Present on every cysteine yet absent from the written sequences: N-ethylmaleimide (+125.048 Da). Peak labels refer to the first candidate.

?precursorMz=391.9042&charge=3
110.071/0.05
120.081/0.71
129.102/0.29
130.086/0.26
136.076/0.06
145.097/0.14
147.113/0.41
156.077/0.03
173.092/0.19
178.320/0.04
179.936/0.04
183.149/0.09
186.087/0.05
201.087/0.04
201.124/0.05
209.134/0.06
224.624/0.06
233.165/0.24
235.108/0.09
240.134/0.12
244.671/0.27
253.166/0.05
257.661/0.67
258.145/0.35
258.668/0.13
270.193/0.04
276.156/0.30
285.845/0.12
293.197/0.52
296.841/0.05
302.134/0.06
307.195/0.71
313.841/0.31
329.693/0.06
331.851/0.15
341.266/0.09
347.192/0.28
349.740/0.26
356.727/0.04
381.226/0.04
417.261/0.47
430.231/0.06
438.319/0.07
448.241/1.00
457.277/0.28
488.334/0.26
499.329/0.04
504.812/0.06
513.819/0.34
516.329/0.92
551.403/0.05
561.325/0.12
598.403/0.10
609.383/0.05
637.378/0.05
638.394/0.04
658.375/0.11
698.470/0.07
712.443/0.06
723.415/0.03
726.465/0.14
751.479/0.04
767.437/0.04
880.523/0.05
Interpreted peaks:
y1 +K	147.113
y2 +E	276.156
y3 +A	347.192
y4 +T	448.241
y4^2+	224.624
y5 +I	561.325
y6 +P	658.375
y6^2+	329.693
y8^2+ +RV	457.277
y9^2+ +I	513.819
b3 +FIR	417.261
b3^2+	209.134
b4 +V	516.329
b4^2+	258.668
b5^2+ +P	307.195
b6 +I	726.465
y1-18	129.102
y1-17	130.086
y2-18	258.145
y4-18	430.231
y9-18^2+	504.812
a2	233.165
a4	488.334
a6	698.470
TA-28 internal	145.097
TA internal	173.092
AE internal	201.087
IR internal	270.193
TAE internal	302.134
imm(F)	120.081
Assignment: FIRVPITAEK (0.99)
Modified residues: none; Matched intensity: 68%; Bonds covered: 9 of 9; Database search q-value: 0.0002; Measured neutral mass: 1172.691 Da

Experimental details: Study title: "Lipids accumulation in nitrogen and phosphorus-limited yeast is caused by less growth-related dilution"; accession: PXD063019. Species in the dataset: Yarrowia lipolytica and Rhodotorula toruloides. The sample: strain: IFO0880; material: cells; method: label-free data-dependent acquisition, Orbitrap Fusion Lumos. Proteolytic enzyme: trypsin. Method used for fragmentation: HCD.